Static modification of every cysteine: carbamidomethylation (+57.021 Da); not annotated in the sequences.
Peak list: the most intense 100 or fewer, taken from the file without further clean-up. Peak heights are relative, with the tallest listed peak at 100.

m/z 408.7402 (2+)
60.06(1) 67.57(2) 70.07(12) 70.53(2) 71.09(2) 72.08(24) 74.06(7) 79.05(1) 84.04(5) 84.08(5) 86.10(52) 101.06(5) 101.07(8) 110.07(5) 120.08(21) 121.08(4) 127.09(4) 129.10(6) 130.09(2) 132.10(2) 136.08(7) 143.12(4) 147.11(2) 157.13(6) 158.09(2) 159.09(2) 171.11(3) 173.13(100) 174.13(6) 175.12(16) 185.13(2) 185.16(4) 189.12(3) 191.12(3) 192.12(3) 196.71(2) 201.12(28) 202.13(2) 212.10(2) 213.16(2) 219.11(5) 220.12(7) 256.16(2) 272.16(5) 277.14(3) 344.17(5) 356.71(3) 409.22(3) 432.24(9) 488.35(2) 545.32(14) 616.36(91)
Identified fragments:
y1 175.12
y3 432.24
y4 545.32
y5 616.36
b2 201.12
b3 272.16
y1-NH3 158.09
y2-NH3 344.17
a1 74.06
a2 173.13
int VA-CO 143.12
int AI-CO 157.13
int VA 171.11
int AI 185.13
int AIA 256.16
V immonium 72.08
L/I immonium 86.10
W immonium 159.09
a2 M+1 174.13
b2 M+1 202.13
Proposed sequence: TVAIAWR (likely, 80%)
Neutral mass: 815.466 Da

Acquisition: The sample was prepared from Pseudomonas aeruginosa BWHPSA046. Protein cleavage by trypsin. The experiment used Q Exactive Plus as its mass spectrometer. Fragment peaks have been charge-reduced to 1+ wherever their charge could be determined.